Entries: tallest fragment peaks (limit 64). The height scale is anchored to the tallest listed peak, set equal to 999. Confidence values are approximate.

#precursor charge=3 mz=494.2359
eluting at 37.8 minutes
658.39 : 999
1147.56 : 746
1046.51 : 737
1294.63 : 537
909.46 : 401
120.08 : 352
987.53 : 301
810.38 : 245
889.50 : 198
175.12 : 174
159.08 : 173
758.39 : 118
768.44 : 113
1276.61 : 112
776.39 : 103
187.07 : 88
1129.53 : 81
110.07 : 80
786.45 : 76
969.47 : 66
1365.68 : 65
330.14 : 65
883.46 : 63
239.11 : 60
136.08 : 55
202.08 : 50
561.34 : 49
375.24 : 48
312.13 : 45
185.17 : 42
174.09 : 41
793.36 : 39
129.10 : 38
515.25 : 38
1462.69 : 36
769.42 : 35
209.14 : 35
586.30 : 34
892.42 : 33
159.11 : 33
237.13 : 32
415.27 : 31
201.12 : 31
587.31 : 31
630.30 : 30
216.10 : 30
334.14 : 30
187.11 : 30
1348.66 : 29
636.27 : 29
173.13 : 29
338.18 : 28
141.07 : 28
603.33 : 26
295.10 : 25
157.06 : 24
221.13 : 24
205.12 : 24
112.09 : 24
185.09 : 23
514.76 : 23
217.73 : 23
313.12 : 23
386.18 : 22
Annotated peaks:
175.12 → y1 +R
810.38 → y7
909.46 → y8 +V
1046.51 → y9 +H
1147.56 → y10 +T
1294.63 → y11 +F
1365.68 → y12 +A
187.07 → b2 +DA
334.14 → b3 +F
630.30 → y6-NH3
793.36 → y7-NH3
892.42 → y8-NH3
514.76 → y9-H2O^2
515.25 → y9-NH3^2
159.08 → a2
202.08 → SGG internal
209.14 → HV-CO internal
237.13 → HV internal
239.11 → TH internal
338.18 → THV internal
386.18 → FTH internal
112.09 → Imm-R-NH3
120.08 → Imm-F
136.08 → Imm-Y
Match: DAFTHVYSGGRDR
Est. probability: 0.99
Other contenders: nothing close
Mods: none; Elemental formula: C63H93N21O21; Monoisotopic mass: 1479.6855 Da; Explained intensity: 55%; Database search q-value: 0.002; From protein: WD repeat-containing protein 48 (WDR48, Q8TAF3); Taxon: Homo sapiens

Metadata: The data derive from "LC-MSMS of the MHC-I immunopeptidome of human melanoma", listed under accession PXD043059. The material is from Homo sapiens. Conditions of this sample: extract: MHC class I immunoprecipitated peptides. No enzymatic digestion preceded the measurement of these peptides. Data were collected on orbitrap.